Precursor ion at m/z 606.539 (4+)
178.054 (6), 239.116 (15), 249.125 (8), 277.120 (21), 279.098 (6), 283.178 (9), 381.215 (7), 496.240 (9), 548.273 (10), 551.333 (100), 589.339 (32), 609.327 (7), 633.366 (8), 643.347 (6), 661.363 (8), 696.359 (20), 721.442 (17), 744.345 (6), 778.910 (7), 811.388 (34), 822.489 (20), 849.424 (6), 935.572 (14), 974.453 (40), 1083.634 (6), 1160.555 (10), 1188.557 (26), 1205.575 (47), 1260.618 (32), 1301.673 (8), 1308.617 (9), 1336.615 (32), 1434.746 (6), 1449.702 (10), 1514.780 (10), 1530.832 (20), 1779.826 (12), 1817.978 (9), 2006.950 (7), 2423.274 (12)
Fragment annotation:
  381.215 y3
  496.240 y4
  609.327 y5
  696.359 y6
  811.388 y7
  974.453 y8
  239.116 b2
  1205.575 b12
  1336.615 b13
  1449.702 b14
  1188.557 b12-NH3
  1308.617 a13
Candidate peptides: {"THFGGGK(cam)TTGFGMIYDSLDYAK": "30%"}
Neutral mass: 2422.127 Da

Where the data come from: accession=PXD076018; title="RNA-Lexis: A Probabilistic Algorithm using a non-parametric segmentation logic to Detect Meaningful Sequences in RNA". The sample was obtained from Homo sapiens. Peptides were produced with trypsin as the protease. The spectra were recorded on Orbitrap Exploris 480. Note that fragments of known charge are reported as if singly charged.